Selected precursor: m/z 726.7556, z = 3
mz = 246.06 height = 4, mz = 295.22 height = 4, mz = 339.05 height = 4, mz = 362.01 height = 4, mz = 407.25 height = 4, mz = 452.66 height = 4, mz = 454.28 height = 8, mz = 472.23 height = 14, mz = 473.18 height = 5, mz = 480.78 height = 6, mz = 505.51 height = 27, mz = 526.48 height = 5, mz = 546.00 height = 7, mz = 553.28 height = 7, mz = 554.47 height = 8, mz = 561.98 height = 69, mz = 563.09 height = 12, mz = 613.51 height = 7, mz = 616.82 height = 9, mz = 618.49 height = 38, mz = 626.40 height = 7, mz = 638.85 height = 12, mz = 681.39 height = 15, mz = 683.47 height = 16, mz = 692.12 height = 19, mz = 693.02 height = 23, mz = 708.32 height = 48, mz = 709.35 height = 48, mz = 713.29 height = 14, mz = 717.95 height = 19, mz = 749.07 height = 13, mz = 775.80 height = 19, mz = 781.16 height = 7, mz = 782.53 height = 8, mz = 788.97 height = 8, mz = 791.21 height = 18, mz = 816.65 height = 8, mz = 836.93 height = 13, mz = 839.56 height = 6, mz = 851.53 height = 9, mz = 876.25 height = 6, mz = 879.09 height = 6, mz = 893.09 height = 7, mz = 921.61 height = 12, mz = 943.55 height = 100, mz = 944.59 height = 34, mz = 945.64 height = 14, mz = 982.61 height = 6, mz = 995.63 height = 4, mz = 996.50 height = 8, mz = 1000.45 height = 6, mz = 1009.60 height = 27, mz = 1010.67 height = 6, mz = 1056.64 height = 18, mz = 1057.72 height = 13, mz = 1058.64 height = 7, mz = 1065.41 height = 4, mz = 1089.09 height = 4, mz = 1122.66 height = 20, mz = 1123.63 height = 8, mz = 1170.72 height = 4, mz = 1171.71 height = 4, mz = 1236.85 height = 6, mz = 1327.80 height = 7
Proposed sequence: IQEVNVVGGLILPIWGTIEK (very likely)
Modifications: none
Mass error: -0.5 ppm
Share of listed intensity explained: 46%
Bond coverage: 7 of 19
Precursor neutral mass: 2177.245 Da
Peak assignments: y8 943.55, y9 +L 1056.64, b6 683.47, b7 +V 782.53, b8 +G 839.56, b10 +GL 1009.60, b10++ 505.51, b11 +I 1122.66, b11++ 561.98, b12++ +L 618.49, b15++ +PIW 816.65, y15-H2O++ 788.97, y4-H2O or y8++ 472.23, y8 isotope 944.59, b10 isotope 1010.67, y9 isotope 1057.72, b11 isotope 1123.63

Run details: Material from Arabidopsis thaliana was analysed. The protease used was trypsin. Instrument for these spectra: LTQ Orbitrap Velos. Expect fragment mass errors of up to 0.5 m/z.